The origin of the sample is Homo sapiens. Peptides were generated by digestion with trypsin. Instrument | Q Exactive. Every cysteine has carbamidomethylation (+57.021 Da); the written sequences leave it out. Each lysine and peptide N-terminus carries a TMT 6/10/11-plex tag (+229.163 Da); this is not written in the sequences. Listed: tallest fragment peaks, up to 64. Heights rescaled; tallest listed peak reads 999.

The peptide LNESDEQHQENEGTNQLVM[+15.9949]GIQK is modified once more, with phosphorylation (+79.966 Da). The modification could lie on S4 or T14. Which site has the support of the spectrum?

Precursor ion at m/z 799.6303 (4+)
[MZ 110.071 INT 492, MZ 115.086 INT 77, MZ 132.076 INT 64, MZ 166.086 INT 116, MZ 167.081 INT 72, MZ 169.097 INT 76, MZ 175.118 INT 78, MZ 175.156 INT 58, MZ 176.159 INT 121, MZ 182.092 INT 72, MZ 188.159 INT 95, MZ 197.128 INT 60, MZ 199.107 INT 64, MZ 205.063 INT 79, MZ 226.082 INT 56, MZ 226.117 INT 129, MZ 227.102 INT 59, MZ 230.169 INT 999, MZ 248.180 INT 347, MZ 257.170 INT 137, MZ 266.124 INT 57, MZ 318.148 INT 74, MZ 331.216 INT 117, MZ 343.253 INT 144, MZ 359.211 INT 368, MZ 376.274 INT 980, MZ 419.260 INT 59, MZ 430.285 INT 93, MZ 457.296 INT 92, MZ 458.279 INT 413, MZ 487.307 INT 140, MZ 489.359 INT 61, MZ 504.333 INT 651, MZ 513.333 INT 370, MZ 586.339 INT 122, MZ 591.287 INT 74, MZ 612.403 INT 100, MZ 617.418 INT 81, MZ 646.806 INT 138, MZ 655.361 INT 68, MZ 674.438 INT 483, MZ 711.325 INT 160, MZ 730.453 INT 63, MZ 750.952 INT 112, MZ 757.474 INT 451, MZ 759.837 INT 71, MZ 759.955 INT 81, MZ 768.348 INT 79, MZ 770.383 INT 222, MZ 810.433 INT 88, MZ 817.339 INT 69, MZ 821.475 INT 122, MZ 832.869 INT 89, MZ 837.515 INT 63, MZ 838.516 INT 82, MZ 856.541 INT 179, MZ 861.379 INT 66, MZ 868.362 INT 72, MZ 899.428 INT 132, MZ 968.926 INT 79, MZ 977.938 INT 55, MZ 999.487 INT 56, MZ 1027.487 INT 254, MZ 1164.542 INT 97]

Modification at S4 explains b11^2 at 817.339 and b5 at 868.362; modification at T14 does not. LNES[+79.9663]DEQHQENEGTNQLVM[+15.9949]GIQK, modified at S4.

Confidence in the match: secure, 99%
Fragment matches:
m/z 376.274: y1
m/z 504.333: y2
m/z 617.418: y3
m/z 674.438: y4
m/z 821.475: y5
m/z 343.253: b1
m/z 457.296: b2
m/z 586.339: b3
m/z 868.362: b5
m/z 817.339: b11^2
m/z 487.307: y2-NH3
m/z 757.474: y5-CH4SO
m/z 856.541: y6-CH4SO
m/z 655.361: b4-H3PO4
m/z 770.383: b5-H3PO4
m/z 899.428: b6-H3PO4
m/z 1027.487: b7-H3PO4
m/z 1164.542: b8-H3PO4
m/z 646.806: b9-H3PO4^2
m/z 711.325: b10-H3PO4^2
m/z 768.348: b11-H3PO4^2
m/z 832.869: b12-H3PO4^2
m/z 861.379: b13-H3PO4^2
m/z 968.926: b15-H3PO4^2
m/z 205.063: M[+15.9949]G internal
m/z 266.124: QH internal
m/z 318.148: M[+15.9949]GI internal
m/z 110.071: imm. H
m/z 230.169: cleaved tag